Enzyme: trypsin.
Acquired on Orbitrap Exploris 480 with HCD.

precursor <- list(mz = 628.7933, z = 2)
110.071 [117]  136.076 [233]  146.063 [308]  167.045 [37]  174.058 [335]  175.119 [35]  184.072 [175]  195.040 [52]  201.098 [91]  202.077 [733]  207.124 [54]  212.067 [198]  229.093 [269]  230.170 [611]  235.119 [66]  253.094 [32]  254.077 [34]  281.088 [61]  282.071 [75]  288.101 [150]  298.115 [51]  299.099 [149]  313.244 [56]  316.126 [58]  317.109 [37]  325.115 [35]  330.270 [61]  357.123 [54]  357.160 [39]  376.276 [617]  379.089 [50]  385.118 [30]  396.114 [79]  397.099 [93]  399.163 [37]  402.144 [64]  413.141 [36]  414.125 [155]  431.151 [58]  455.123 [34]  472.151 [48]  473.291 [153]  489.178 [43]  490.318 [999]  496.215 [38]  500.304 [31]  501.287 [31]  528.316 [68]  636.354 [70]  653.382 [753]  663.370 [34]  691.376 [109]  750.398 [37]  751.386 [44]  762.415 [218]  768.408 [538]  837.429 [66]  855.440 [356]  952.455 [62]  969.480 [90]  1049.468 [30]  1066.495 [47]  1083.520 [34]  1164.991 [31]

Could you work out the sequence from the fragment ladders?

The precursor's neutral mass is 1255.572 Da, given m/z 628.7933 and charge 2+.

y ladder from the C-terminus, baseline water + proton = 19.018:
y1 376.276: +357.258 = K(+229.16)
y2 490.318: +114.042 = N
y3 653.382: +163.064 = Y
y4 768.408: +115.026 = D
y5 855.440: +87.032 = S
y6 969.480: +114.040 = N
y7 1083.520: +114.040 = N
From: last y ion; to: whole peptide (MH+); difference: 173.06 = M with the terminal +42.01

From the N-terminus, the b series, with one proton (1.007) as its origin:
b1 174.058: +173.051 = M with the terminal +42.01
b2 288.101: +114.043 = N
b3 402.144: +114.043 = N
b4 489.178: +87.034 = S

For the matched peptide, [+42.0106]-MNNSDYNK[+229.1629], the calculated mass is 1255.571 Da.

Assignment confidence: high, 99%
Ion assignments: 376.276 [y1 +K[+229.1629]]; 490.318 [y2 +N]; 653.382 [y3 +Y]; 768.408 [y4 +D]; 855.440 [y5 +S]; 969.480 [y6 +N]; 1083.520 [y7 +N]; 174.058 [b1 +[+42.0106]-M]; 288.101 [b2 +N]; 402.144 [b3 +N]; 489.178 [b4 +S]; 473.291 [y2-NH3]; 636.354 [y3-NH3]; 750.398 [y4-H2O]; 751.386 [y4-NH3]; 837.429 [y5-H2O]; 952.455 [y6-NH3]; 1066.495 [y7-NH3]; 385.118 [b3-NH3]; 472.151 [b4-NH3]; 146.063 [a1]; 201.098 [internal NN-CO]; 229.093 [internal NN]; 298.115 [internal NNS-H2O]; 299.099 [internal NSD-H2O]; 316.126 [internal NNS]; 317.109 [internal NSD]; 431.151 [internal NNSD]; 136.076 [immonium Y]; 230.170 [tag ion]